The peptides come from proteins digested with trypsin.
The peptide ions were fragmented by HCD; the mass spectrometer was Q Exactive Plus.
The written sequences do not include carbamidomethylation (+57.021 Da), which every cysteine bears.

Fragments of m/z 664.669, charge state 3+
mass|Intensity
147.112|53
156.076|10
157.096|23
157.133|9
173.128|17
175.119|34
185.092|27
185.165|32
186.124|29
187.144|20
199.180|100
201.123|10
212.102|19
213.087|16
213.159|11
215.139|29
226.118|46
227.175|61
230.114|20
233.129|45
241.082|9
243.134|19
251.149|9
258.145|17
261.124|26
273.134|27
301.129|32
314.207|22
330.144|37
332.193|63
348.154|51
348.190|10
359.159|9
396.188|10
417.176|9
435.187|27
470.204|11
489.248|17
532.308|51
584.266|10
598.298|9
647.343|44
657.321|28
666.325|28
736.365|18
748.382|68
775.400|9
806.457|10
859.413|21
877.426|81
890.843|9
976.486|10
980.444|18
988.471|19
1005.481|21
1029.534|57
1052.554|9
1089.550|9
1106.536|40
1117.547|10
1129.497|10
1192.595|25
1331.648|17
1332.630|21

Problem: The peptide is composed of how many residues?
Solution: The peptide has 18 residues.

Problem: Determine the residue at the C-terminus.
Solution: Lysine [K].

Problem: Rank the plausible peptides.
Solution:
1) LLSPYSPQTQETDSIGQK (prob. 99%)

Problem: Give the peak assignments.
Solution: 147.112 (y1), 157.096 (SP-28 internal), 173.128 (LS-28 internal), 185.092 (SP internal), 199.180 (a2), 201.123 (LS internal), 212.102 (QT-18 internal), 226.118 (PQ internal), 227.175 (b2), 230.114 (QT internal), 233.129 (PY-28 internal), 258.145 (y2-17), 261.124 (PY internal), 314.207 (b3), 330.144 (SPY-18 internal), 332.193 (y3), 348.154 (SPY internal), 359.159 (TQE internal), 435.187 (SPYS internal), 532.308 (y5), 584.266 (PQTQE internal), 657.321 (y12-18^2), 666.325 (y12^2), 748.382 (y7), 859.413 (y8-18), 877.426 (y8), 1005.481 (y9), 1106.536 (y10), 1331.648 (y12)

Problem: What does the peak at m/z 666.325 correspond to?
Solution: Peak at m/z 666.325, assigned y12^2: the last 12 residues (PQTQETDSIGQK), charge 2+.